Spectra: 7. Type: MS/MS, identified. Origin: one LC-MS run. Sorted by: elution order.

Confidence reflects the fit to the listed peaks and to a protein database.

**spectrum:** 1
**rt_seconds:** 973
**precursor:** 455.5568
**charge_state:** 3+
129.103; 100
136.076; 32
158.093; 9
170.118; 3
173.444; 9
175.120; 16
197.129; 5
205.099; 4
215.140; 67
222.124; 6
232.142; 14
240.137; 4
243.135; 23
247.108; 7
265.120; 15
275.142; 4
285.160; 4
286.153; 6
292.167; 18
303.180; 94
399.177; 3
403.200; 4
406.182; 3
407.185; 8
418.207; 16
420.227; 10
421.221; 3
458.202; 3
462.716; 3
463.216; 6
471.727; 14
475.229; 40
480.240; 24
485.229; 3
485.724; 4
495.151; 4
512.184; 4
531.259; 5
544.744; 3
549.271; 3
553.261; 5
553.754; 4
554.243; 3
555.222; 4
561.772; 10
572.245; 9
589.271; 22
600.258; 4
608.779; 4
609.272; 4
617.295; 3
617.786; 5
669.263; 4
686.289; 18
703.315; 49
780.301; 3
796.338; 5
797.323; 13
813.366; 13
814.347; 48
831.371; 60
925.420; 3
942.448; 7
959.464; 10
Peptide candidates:
  LEYKQNNGDAGR, secure
Elemental formula: C56H89N19O21 | Monoisotopic mass: 1363.6480 Da | Error: +0.4 ppm | Intensity explained: 71% | Bonds covered: 10 of 11 | Protein's organism: Fusobacterium nucleatum
Identified fragments: 303.18: y3, 215.14: a2, 831.37: y8, 703.32: y7, 814.35: y8-NH3, 475.23: y5, 136.08: imm(Y), 480.24: y9^2, 243.14: b2, 589.27: y6, 686.29: y7-NH3, 292.17: internal YK, 418.21: y4, 175.12: y1, 232.14: y2, 471.73: y9-NH3^2, 813.37: y8-H2O, 420.23: internal YKQ, 959.46: y9, 561.77: y10^2, 572.25: y6-NH3, 158.09: y1-NH3, 407.19: y8-H2O^2, 942.45: y9-NH3, 286.15: y3-NH3, 553.26: y10-NH3^2, 549.27: internal EYKQ, 458.20: y5-NH3

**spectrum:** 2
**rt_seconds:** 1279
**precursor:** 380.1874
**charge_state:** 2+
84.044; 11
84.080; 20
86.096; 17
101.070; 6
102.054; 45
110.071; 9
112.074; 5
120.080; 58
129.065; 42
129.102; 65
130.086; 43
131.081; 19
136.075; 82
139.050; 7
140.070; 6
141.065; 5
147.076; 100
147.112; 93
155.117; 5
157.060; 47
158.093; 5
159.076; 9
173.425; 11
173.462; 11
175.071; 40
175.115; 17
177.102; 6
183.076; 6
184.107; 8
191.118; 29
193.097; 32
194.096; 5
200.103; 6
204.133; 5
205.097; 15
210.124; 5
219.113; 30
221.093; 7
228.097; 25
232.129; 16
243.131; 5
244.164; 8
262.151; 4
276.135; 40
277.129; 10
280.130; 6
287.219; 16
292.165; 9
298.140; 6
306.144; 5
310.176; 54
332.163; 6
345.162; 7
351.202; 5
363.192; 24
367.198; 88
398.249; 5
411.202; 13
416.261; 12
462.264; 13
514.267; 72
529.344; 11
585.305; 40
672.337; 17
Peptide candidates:
  SSAFGYK, secure
Elemental formula: C35H50N8O11 | Monoisotopic mass: 758.3599 Da | Error: +0.5 ppm | Intensity explained: 73% | Bonds covered: 6 of 6
Identified fragments: 147.08: a2, 147.11: y1, 367.20: y3, 136.08: imm(Y), 514.27: y4, 129.10: y1-H2O, 120.08: imm(F), 310.18: y2, 157.06: b2-H2O, 130.09: y1-NH3, 276.14: internal AFG, 175.07: b2, 585.31: y5, 193.10: internal GY-CO, 219.11: internal AF, 191.12: internal AF-CO, 228.10: b3-H2O, 84.08: imm(K-NH3), 131.08: internal SA-CO, 672.34: y6, 205.10: internal FG, 292.17: y2-H2O, 159.08: internal SA, 221.09: internal GY, 177.10: internal FG-CO, 141.07: internal SA-H2O, 306.14: internal SAF

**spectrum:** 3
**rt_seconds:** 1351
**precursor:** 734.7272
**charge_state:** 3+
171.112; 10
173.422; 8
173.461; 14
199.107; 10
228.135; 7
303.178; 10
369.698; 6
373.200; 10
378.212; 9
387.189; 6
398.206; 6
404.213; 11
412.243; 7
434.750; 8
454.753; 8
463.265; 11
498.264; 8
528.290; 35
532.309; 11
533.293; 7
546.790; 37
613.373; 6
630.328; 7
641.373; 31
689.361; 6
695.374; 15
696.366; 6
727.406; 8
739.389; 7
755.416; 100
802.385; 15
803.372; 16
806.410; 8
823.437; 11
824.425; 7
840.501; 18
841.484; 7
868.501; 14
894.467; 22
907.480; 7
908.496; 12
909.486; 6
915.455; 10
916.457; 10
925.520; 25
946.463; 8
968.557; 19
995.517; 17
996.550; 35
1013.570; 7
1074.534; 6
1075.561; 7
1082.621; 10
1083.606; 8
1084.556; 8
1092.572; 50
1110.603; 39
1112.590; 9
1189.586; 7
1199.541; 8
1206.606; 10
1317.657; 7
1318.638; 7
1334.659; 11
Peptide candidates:
  RLSGNLNIGANPTAQYKQEK, secure
Elemental formula: C94H156N30O31 | Monoisotopic mass: 2201.1553 Da | Error: +2.0 ppm | Intensity explained: 71% | Bonds covered: 13 of 19 | Protein's organism: Fusobacterium nucleatum
Identified fragments: 755.42: b7, 1092.57: y9, 1110.60: b11, 546.79: y9^2, 528.29: b5, 996.55: b10, 641.37: b6, 925.52: b9, 894.47: y7, 840.50: a8, 995.52: y8, 695.37: y5, 868.50: b8, 908.50: b9-NH3, 532.31: y4, 1334.66: y12, 823.44: y6, 463.27: b9^2, 404.21: y3, 1206.61: y10, 199.11: internal PT, 171.11: internal IG, 378.21: b7^2, 454.75: b9-NH3^2, 434.75: b8^2, 806.41: y6-NH3, 498.26: y8^2, 1189.59: y10-NH3, 228.14: internal NL, 1317.66: y12-NH3, 630.33: y11-H2O^2, 689.36: internal PTAQYK, 369.70: b7-NH3^2, 387.19: y3-NH3, 398.21: internal PTAQ

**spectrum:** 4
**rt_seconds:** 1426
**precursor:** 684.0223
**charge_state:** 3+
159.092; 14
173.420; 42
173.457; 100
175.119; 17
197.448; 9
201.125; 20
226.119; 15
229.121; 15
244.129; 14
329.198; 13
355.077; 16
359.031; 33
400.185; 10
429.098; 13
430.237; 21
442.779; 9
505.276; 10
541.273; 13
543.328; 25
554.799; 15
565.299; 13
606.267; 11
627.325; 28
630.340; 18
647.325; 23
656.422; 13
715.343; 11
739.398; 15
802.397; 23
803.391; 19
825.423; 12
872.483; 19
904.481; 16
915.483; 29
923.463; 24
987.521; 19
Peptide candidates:
  DKGTGVYVDKDSEIITPGR, probable
Elemental formula: C88H144N24O32 | Monoisotopic mass: 2049.0378 Da | Error: +3.5 ppm | Intensity explained: 26% | Bonds covered: 7 of 18 | Protein's organism: Fusobacterium nucleatum
Identified fragments: 543.33: y5, 802.40: b8-H2O, 430.24: y4, 803.39: b8-NH3, 872.48: y8, 987.52: y9, 175.12: y1, 226.12: b2-H2O, 244.13: b2, 329.20: y3

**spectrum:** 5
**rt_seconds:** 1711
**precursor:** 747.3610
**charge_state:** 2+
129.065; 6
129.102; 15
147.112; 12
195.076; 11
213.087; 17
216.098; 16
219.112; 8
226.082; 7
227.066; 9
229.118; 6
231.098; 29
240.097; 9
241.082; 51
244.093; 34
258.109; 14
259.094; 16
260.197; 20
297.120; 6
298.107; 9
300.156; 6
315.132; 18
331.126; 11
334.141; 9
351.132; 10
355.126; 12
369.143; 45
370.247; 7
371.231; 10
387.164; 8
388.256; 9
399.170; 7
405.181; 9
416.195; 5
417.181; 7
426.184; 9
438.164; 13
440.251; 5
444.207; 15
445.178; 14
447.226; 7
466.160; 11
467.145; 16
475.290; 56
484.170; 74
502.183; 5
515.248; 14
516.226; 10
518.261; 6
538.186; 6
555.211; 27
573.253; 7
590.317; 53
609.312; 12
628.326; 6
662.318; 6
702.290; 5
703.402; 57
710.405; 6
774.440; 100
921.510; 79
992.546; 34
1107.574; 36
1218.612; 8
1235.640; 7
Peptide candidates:
  EEQDAFALDSQLK, secure
Elemental formula: C64H100N16O25 | Monoisotopic mass: 1492.7046 Da | Error: +1.9 ppm | Intensity explained: 78% | Bonds covered: 11 of 12 | Protein's organism: Fusobacterium nucleatum
Identified fragments: 774.44: y7, 921.51: y8, 484.17: b4-H2O, 703.40: y6, 475.29: y4, 590.32: y5, 241.08: b2-H2O, 369.14: b3-H2O, 1107.57: y10, 244.09: internal QD, 992.55: y9, 231.10: a2, 555.21: b5-H2O, 260.20: y2, 315.13: internal QDA, 259.09: b2, 216.10: internal SQ, 129.10: y1-H2O, 258.11: internal EQ, 147.11: y1, 609.31: y11-H2O^2, 331.13: internal DSQ, 371.23: y3-NH3, 405.18: internal DAFA, 240.10: internal EQ-H2O, 388.26: y3, 334.14: internal DAF, 219.11: internal AF, 1218.61: y11-NH3, 1235.64: y11, 447.23: internal FALD, 370.25: y3-H2O, 300.16: internal ALD, 229.12: internal LD, 502.18: b4

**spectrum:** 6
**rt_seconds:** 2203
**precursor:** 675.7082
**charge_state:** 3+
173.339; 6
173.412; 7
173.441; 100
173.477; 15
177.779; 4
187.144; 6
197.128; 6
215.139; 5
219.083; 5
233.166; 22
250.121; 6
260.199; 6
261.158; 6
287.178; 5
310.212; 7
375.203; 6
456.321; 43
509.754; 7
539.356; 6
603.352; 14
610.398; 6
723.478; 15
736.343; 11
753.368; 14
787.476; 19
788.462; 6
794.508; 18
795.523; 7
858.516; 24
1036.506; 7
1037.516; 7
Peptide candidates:
  FLNYNTLSTLALAM(+15.99)PVLK, probable
Elemental formula: C94H153N21O26S | Monoisotopic mass: 2024.1016 Da | Error: +0.6 ppm | Intensity explained: 55% | Bonds covered: 8 of 17 | Protein's organism: Fusobacterium nucleatum
Identified fragments: 456.32: y4, 858.52: y8, 233.17: a2, 787.48: y7, 723.48: y7-CH4SO, 753.37: b6, 603.35: y5, 736.34: b6-NH3, 310.21: internal PVL, 1037.52: b9-H2O M+1, 1036.51: b9-H2O, 375.20: b3, 261.16: b2, 260.20: y2, 197.13: internal PV, 187.14: internal TL-CO, 610.40: y6-CH4SO, 539.36: y5-CH4SO, 215.14: internal TL

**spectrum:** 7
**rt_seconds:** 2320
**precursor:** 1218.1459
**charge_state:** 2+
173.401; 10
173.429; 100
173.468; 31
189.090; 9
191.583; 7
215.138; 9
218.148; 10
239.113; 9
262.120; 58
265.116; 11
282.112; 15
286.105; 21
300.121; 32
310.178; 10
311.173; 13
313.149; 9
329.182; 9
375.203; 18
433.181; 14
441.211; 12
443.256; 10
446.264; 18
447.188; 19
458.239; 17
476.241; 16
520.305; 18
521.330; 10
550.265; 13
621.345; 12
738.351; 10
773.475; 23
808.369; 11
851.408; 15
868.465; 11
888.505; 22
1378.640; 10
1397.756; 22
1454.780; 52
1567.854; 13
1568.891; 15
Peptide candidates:
  FNITYTGAIGPANNLDTLLDLAK, probable
Elemental formula: C110H175N27O35 | Monoisotopic mass: 2434.2744 Da | Error: +1.2 ppm | Intensity explained: 39% | Bonds covered: 9 of 22 | Protein's organism: Fusobacterium nucleatum
Identified fragments: 262.12: b2, 1454.78: y14, 773.48: y7, 888.51: y8, 1397.76: y13, 446.26: y4, 375.20: b3, 458.24: b4-H2O, 851.41: b8-NH3, 311.17: internal NIT-H2O, 1567.85: y15, 218.15: y2, 329.18: internal NIT

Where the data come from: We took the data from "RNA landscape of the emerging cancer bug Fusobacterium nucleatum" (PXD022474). The sample comes from Fusobacterium nucleatum subsp. nucleatum ATCC 23726. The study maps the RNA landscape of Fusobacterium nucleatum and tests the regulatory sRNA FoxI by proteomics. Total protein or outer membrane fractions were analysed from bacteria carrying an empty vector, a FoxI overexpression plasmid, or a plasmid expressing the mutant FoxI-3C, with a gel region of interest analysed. Conditions of this sample: strain: ATCC 23726. Cleaved with trypsin. MS2 spectra: HCD, acquired on Orbitrap Fusion.